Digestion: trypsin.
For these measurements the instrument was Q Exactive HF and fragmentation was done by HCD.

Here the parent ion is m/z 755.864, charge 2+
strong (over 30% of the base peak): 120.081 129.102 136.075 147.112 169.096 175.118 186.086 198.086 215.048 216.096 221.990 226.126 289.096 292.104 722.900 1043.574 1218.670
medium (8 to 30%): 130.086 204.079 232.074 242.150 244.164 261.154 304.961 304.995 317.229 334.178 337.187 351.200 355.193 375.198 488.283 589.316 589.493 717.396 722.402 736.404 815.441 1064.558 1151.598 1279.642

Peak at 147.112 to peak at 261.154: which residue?
The gap comes to 114.042. The residue that fits is asparagine (N), residue mass 114.043.

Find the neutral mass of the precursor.
The neutral mass is 1509.713 Da, from (m/z − 1.00728) × 2.

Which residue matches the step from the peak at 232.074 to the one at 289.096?
A difference of 57.022 is observed; it matches glycine (G), residue mass 57.021.

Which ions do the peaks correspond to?
120.08 (immonium F); 129.10 (y(1)-18); 130.09 (y(1)-17); 147.11 (y(1)); 198.09 (internal GAS-18); 204.08 (a(2)); 216.10 (internal GAS); 232.07 (b(2)); 261.15 (y(2)); 289.10 (b(3)); 375.20 (y(3)); 488.28 (y(4)); 589.32 (y(5)); 717.40 (y(6)); 1064.56 (y(9)); 1151.60 (y(10)); 1279.64 (y(12))

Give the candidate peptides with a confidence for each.
AC[Carbamidomethyl]GASSFIQTLNNK
Confidence: very high
Next best: none in contention